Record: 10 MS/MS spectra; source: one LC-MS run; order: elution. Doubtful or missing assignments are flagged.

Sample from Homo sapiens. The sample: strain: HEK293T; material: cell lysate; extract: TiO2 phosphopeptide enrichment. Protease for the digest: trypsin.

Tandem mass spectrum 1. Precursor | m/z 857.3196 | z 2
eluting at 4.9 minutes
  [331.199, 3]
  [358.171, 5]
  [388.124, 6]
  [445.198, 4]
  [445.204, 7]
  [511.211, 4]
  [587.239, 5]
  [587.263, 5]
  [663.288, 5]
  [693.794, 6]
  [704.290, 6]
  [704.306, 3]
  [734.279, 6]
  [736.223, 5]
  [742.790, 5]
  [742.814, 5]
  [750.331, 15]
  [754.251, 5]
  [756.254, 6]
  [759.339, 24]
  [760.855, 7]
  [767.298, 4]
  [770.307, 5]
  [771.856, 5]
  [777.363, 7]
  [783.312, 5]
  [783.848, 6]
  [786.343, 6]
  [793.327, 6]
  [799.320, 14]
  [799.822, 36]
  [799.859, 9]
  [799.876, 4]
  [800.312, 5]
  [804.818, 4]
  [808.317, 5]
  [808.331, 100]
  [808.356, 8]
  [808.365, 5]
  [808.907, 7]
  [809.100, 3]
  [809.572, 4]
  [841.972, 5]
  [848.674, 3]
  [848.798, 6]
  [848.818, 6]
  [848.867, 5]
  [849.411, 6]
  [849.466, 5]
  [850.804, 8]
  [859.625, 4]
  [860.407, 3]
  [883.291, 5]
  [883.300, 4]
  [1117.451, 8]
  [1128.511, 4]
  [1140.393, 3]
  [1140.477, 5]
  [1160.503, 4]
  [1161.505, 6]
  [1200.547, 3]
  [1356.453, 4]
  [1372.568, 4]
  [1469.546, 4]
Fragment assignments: 358.171 = b3 | 445.204 = b4 | 587.239 = y5 | 693.794 = y12-H3PO4++ | 734.279 = y12-NH3++ | 736.223 = y6-H2O | 742.790 = y12++ | 754.251 = y6 | 808.331 = parent-H3PO4++ | 848.798 = parent-NH3++ | 1140.393 = y9 | 1356.453 = y11 | 1469.546 = b13-H3PO4
Sequences that fit:
* NDKSEEEQS[Phospho]SSS[Phospho]VK | 0.30
* NDKSEEEQS[Phospho]SS[Phospho]SVK | 0.20
* NDKSEEEQS[Phospho]S[Phospho]SSVK | 0.15
* NDKSEEEQSSS[Phospho]S[Phospho]VK | 0.10
The peaks do not settle the modification site.

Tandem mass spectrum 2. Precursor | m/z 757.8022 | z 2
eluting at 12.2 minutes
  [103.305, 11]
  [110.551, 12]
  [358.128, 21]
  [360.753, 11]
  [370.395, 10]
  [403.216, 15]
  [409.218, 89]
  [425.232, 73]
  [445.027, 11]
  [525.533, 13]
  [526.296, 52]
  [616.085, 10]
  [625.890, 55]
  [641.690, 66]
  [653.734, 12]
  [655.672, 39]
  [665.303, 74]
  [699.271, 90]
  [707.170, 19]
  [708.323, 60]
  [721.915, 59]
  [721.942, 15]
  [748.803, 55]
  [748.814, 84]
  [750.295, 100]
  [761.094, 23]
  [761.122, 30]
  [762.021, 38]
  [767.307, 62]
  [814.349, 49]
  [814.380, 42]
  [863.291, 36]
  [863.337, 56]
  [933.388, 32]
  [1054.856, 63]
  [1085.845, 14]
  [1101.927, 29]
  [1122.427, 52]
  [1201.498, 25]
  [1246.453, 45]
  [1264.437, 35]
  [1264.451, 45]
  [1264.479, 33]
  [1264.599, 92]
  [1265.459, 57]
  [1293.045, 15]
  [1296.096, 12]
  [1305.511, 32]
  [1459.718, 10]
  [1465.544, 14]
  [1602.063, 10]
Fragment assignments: 409.218 = b4 | 748.803 = parent-H2O++ | 863.291 = y6 | 1246.453 = y10-H2O | 1264.437 = b10-NH3 | 1264.451 = y10 | 1265.459 = y10 isotope
Sequences that fit:
* IHTGENPY[Phospho]EC[Carbamidomethyl]SK | 0.85
Matched intensity: 18%
Bond coverage: 3 of 11
Residues the ladder does not order: I1-H2, T3-G4, E5-N6, P7-K12

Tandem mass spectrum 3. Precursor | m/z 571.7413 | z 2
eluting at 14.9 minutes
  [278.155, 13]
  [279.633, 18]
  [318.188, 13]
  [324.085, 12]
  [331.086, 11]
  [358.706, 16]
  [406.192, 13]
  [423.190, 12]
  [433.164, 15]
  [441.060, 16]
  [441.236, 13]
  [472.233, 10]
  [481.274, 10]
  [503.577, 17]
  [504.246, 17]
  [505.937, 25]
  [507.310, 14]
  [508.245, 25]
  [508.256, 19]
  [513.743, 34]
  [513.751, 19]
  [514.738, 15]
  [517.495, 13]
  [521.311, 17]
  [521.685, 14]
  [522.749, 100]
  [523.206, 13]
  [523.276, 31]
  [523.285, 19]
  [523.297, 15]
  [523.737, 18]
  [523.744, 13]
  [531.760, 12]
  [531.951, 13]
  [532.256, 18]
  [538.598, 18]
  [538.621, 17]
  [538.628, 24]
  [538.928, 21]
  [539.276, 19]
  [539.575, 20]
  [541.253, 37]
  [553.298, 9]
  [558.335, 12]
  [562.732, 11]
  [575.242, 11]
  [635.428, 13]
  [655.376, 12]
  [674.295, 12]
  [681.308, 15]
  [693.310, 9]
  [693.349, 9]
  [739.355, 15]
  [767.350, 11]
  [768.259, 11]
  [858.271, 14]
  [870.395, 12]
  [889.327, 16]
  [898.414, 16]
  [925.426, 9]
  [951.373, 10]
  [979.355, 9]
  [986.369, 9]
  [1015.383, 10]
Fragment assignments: 278.155 = y2 | 433.164 = b7++ | 472.233 = b4 | 504.246 = y4 | 522.749 = parent-H3PO4++ | 541.253 = b5-H3PO4 | 562.732 = parent-H2O++ | 767.350 = b7-H3PO4 | 889.327 = y7 | 979.355 = b8-NH3 | 986.369 = y8
Sequences that fit:
* RPMSS[Phospho]PEMK | 0.98
Matched intensity: 23%
Bond coverage: 5 of 8
Residues the ladder does not order: M3-S4, P6-E7, M8-K9

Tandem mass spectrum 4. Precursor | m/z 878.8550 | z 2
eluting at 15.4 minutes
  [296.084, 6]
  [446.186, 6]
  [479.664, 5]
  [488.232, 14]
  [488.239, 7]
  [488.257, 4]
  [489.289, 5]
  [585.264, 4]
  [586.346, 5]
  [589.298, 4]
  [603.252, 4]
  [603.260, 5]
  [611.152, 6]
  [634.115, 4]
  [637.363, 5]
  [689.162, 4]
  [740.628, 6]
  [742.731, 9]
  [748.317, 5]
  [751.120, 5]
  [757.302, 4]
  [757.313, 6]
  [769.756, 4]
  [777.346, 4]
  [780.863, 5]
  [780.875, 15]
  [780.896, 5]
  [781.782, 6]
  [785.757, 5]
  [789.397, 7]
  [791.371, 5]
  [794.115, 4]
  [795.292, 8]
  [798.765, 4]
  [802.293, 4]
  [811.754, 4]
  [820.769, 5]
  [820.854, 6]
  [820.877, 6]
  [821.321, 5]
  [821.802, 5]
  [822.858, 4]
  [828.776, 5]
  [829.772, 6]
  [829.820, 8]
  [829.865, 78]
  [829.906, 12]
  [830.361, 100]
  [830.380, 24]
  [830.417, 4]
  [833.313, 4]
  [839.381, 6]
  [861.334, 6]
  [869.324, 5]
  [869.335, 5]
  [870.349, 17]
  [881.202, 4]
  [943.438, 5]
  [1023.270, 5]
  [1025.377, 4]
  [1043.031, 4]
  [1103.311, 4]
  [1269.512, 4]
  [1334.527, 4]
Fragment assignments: 488.232 = y4 | 603.260 = y5 | 829.865 = parent-H3PO4++ | 830.361 = parent-H3PO4++ isotope | 870.349 = parent-NH3++ | 1334.527 = y11
Sequences that fit:
* RVS[Phospho]RSSFSS[Phospho]DPDEK | 0.15
* RVSRSSFS[Phospho]S[Phospho]DPDEK | 0.10
* RVSRSS[Phospho]FSS[Phospho]DPDEK | 0.10
* RVSRS[Phospho]SFSS[Phospho]DPDEK | 0.05
The peaks do not settle the modification site.

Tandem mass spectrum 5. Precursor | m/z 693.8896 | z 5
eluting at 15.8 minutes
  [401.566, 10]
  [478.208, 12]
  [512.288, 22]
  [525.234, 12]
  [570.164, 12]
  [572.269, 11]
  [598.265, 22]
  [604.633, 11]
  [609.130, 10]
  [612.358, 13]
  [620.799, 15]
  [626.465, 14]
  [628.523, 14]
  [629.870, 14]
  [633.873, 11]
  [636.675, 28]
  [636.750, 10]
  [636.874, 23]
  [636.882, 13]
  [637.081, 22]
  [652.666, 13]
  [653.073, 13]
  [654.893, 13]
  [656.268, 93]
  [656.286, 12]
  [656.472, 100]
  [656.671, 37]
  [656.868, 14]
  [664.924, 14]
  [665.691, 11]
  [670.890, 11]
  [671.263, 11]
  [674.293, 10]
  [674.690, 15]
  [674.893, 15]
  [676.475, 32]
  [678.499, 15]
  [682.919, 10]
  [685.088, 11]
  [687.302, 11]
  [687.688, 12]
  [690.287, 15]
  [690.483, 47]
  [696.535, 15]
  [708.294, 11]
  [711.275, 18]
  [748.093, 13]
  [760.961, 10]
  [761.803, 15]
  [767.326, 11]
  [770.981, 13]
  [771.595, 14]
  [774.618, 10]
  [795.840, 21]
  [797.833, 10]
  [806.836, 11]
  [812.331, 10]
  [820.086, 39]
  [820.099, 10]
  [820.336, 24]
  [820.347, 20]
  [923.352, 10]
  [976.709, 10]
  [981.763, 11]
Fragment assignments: no ion series assigned
Sequences that fit: not identified

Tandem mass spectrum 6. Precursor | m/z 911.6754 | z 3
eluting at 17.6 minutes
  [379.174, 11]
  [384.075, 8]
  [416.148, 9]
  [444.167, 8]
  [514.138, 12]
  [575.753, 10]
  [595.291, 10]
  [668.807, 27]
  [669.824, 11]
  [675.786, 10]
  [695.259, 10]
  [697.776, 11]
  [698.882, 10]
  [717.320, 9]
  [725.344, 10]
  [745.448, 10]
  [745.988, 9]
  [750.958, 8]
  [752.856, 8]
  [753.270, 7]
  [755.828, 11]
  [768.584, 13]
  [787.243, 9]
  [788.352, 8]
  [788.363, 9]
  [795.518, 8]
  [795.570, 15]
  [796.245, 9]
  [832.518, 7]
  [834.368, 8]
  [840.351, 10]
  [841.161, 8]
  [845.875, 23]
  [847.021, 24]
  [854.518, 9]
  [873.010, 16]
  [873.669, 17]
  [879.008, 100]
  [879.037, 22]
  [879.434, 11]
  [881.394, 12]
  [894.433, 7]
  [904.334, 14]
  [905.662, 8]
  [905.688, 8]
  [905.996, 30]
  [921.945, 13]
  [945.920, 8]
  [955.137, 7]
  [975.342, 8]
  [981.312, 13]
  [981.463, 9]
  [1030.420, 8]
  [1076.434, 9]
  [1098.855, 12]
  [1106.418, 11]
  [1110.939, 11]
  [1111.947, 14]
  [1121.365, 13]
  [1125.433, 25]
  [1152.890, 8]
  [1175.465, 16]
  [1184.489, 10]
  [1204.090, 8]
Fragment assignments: 384.075 = b3 | 788.363 = y13++ | 845.875 = y14++ | 879.008 = parent-H3PO4+++ | 881.394 = y15++ | 905.662 = parent-H2O+++ | 905.996 = parent-NH3+++ | 945.920 = y16++ | 1110.939 = y18++ | 1175.465 = y19++
Sequences that fit:
* S[Phospho]TDEY[Phospho]SEADEEEEEEEGKPSRK | 0.65
* S[Phospho]TDEYS[Phospho]EADEEEEEEEGKPSRK | 0.10
* ST[Phospho]DEY[Phospho]SEADEEEEEEEGKPSRK | 0.10
The peaks do not settle the modification site.

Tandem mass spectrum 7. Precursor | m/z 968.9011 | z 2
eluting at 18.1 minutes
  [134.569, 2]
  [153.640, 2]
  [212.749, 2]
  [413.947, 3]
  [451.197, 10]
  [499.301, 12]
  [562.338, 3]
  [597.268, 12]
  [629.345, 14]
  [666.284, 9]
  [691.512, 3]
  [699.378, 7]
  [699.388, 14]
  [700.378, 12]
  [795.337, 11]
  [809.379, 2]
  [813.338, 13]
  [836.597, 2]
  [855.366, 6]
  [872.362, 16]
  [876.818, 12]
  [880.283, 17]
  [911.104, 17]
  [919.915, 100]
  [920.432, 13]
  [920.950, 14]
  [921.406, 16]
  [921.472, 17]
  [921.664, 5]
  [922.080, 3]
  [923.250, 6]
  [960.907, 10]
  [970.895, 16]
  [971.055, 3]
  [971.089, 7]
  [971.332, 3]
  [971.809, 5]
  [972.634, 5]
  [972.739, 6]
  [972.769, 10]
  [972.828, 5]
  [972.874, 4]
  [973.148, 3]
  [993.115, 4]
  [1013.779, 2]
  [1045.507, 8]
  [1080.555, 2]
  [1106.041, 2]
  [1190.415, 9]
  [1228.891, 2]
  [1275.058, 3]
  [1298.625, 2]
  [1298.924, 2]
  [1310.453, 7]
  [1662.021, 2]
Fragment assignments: 451.197 = b4-NH3 | 499.301 = y4 | 597.268 = b5 | 666.284 = b6-H2O | 699.378 = y6 | 795.337 = b7-H2O | 813.338 = b7 | 919.915 = parent-H3PO4++
Sequences that fit:
* [Gln->pyro-Glu]-QAREESEES[Phospho]EAEPVQR | 0.50
* [Gln->pyro-Glu]-QAREES[Phospho]EESEAEPVQR | 0.40
The peaks do not settle the modification site.

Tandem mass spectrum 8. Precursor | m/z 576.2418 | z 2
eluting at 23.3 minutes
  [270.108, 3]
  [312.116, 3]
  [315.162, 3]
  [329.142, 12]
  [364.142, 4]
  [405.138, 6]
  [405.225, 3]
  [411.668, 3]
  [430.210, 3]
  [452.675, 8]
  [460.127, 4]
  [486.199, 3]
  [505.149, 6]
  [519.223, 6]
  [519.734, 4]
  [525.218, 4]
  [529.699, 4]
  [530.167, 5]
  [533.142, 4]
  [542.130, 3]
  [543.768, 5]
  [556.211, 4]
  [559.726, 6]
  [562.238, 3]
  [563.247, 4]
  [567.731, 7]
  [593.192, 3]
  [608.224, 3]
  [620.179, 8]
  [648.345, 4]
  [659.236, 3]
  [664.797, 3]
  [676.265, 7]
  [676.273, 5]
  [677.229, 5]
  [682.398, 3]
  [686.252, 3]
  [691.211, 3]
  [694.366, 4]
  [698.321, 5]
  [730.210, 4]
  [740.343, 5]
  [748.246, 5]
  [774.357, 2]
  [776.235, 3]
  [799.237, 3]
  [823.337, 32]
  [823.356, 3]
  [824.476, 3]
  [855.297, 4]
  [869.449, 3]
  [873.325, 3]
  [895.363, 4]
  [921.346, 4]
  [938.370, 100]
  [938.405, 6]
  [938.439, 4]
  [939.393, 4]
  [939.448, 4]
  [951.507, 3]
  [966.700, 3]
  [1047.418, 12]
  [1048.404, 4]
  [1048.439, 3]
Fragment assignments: 312.116 = b3-NH3 | 329.142 = b3 | 505.149 = int. FNY[Phospho] | 519.223 = y8++ | 530.167 = int. NY[Phospho]AT | 562.238 = y4 | 567.731 = parent-NH3++ | 620.179 = int. DFNY[Phospho] | 659.236 = y5-NH3 | 676.273 = y5 | 823.337 = y6 | 921.346 = y7-NH3 | 938.370 = y7
Sequences that fit:
* NVDFNY[Phospho]ATK | 0.98
Matched intensity: 49%
Bond coverage: 5 of 8
Residues the ladder does not order: Y6-K9

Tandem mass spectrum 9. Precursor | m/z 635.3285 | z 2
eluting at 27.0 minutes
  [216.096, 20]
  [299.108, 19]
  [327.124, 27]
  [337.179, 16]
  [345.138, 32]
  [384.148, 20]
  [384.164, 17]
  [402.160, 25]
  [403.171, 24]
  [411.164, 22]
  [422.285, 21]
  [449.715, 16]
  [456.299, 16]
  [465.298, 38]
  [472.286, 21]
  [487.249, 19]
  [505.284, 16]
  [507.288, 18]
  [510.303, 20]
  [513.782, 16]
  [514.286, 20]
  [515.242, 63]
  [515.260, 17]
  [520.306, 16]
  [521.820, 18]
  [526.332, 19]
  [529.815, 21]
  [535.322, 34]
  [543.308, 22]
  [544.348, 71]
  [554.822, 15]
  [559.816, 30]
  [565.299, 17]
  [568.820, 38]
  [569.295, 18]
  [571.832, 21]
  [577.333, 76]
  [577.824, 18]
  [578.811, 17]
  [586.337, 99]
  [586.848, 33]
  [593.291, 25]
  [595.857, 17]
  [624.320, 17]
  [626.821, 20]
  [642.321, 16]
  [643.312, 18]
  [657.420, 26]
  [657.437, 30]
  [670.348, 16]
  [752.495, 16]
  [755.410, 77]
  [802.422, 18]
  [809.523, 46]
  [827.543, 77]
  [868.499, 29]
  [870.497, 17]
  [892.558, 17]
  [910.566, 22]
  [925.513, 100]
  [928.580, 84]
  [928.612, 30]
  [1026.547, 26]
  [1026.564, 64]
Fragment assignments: 216.096 = a2 | 327.124 = b3-H2O | 345.138 = b3 | 384.148 = b4-H2O | 402.160 = b4 | 487.249 = a5 | 513.782 = y9++ | 514.286 = y9++ isotope | 515.242 = b5 | 544.348 = y5-H3PO4 | 569.295 = y10-H2O++ | 586.337 = parent-H3PO4++ | 624.320 = y5-H2O | 626.821 = parent-NH3++ | 642.321 = y5 | 657.437 = y6-H3PO4 | 755.410 = y6 | 827.543 = y8-H3PO4 | 868.499 = y7 | 925.513 = y8 | 928.580 = y9-H3PO4 | 1026.564 = y9
Sequences that fit:
* NETGLLSS[Phospho]IKK | 0.80
* NETGLLS[Phospho]SIKK | 0.15
The peaks do not settle the modification site.

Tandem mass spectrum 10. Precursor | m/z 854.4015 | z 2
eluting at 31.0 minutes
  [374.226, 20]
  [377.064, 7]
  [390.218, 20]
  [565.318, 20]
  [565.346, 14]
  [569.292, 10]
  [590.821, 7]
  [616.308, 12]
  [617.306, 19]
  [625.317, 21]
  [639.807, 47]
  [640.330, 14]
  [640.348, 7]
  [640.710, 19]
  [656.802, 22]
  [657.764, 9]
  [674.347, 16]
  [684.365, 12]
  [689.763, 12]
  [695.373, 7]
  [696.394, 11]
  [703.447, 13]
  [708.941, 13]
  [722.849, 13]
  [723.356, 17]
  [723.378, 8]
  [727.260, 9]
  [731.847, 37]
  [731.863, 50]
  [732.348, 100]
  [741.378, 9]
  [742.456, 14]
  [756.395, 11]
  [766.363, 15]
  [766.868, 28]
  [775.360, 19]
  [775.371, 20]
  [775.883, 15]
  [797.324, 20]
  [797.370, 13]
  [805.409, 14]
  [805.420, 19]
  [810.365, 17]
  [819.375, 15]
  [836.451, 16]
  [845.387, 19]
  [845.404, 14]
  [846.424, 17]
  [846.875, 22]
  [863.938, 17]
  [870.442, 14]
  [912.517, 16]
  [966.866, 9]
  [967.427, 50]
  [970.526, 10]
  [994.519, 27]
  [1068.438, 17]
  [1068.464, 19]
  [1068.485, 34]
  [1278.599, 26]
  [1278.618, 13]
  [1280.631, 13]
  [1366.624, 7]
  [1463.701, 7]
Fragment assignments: 590.821 = y11-H3PO4++ | 616.308 = y5 | 639.807 = y11++ | 640.330 = b7 | 722.849 = y13-H2O++ | 723.356 = y13-H2O++ isotope | 723.378 = b8-H2O | 731.847 = y13++ | 741.378 = b8 | 766.363 = y14-H2O++ | 766.868 = y14-NH3++ | 775.371 = y14++ | 797.324 = y6 | 805.409 = parent-H3PO4++ | 810.365 = y15-NH3++ | 836.451 = b9-H2O | 845.404 = parent-H2O++ | 967.427 = y8 | 994.519 = b11-H3PO4 | 1068.464 = y9 | 1278.618 = y11
Sequences that fit:
* ASSPSPLTIGT[Phospho]PESQR | 0.90
Matched intensity: 35%
Bond coverage: 7 of 15
Residues the ladder does not order: A1-S2, P4-S5, P6-L7, I9-G10, P12-R16